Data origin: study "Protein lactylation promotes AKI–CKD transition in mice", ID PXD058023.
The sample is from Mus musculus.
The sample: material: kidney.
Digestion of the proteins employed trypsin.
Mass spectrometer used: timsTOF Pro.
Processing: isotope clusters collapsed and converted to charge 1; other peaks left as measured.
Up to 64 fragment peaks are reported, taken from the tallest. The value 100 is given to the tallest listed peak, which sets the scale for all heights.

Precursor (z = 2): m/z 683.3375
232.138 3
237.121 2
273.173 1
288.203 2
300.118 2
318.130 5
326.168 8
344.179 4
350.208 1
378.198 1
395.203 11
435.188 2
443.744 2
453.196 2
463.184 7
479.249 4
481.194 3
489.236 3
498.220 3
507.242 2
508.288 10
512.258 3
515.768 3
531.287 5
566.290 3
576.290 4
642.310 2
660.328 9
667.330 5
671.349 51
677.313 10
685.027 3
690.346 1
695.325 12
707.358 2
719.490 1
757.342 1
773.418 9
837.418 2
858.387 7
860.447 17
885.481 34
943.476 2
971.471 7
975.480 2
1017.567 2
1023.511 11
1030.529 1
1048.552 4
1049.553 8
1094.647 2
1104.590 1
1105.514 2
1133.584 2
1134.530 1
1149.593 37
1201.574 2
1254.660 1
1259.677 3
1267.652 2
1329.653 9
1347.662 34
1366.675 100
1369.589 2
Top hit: SETYK[hydroxyisobutyryl]YLYGR
Estimated probability: 90%
Mass error: -0.6 ppm | Share of listed intensity explained: 44% | From protein: Ras suppressor protein 1 (Rsu1, Q01730)
Fragment matches:
m/z 232.14: y2
m/z 300.12: b3-H2O
m/z 318.13: b3
m/z 395.20: y3
m/z 453.20: a4
m/z 463.18: b4-H2O
m/z 479.25: int. TYK[hydroxyisobutyryl]
m/z 481.19: b4
m/z 508.29: y4
m/z 566.29: y8-H2O^2
m/z 642.31: int. TYK[hydroxyisobutyryl]Y
m/z 667.33: a5
m/z 671.35: y5
m/z 677.31: b5-H2O
m/z 695.33: b5
m/z 858.39: b6
m/z 885.48: y6
m/z 943.48: a7
m/z 971.47: b7
m/z 1048.55: y7
m/z 1134.53: b8
m/z 1149.59: y8